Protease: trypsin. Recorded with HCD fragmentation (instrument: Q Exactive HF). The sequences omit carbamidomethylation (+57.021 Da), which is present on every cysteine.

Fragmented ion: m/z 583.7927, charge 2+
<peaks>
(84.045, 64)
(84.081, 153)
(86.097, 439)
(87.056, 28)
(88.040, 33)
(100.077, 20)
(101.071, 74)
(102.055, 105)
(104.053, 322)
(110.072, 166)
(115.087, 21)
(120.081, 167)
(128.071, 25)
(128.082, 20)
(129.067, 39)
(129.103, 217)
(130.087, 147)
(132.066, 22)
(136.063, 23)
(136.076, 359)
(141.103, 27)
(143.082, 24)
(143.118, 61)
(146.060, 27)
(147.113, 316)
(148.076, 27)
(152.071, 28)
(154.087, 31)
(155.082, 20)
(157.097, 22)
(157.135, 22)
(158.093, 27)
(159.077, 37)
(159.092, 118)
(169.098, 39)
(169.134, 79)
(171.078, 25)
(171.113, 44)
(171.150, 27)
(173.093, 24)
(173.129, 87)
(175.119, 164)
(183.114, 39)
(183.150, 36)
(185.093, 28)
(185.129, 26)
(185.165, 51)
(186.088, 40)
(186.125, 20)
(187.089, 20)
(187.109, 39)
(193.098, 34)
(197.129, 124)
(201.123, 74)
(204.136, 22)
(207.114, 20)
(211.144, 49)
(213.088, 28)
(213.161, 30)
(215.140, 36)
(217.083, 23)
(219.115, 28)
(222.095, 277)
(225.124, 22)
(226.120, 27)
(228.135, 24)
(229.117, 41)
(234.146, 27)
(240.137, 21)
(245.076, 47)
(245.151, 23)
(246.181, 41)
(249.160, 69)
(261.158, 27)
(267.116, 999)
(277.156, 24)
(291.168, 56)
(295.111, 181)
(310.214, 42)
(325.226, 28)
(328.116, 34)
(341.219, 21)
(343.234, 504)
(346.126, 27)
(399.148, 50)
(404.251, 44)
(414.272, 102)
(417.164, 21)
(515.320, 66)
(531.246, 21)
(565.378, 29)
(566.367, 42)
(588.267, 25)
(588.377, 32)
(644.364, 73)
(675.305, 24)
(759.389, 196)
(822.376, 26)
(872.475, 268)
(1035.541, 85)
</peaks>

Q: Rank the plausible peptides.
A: MYLDETAPVK
Match confidence: 0.99

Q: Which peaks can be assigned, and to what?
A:
ion	m/z
Imm-E-H2O	84.045
Imm-K-NH3	84.081
Imm-L/I	86.097
Imm-D	88.040
Imm-E	102.055
Imm-M	104.053
y1-H2O	129.103
y1-NH3	130.087
Imm-Y	136.076
internal AP-CO	141.103
y1	147.113
internal TA-H2O	155.082
internal AP	169.098
internal PV-CO	169.134
internal TA	173.093
internal PV	197.129
internal LD-CO	201.123
internal DE-CO	217.083
internal LD	229.117
internal DE	245.076
y2	246.181
y5-H2O^2+	249.160
a2	267.116
internal YL	277.156
b2	295.111
y3-H2O	325.226
internal DET-H2O	328.116
y3	343.234
internal DET	346.126
y4	414.272
internal DETA	417.164
y5	515.320
y6	644.364
y7	759.389
y8	872.475
y9	1035.541

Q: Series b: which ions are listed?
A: b2.

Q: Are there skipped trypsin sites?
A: No, none.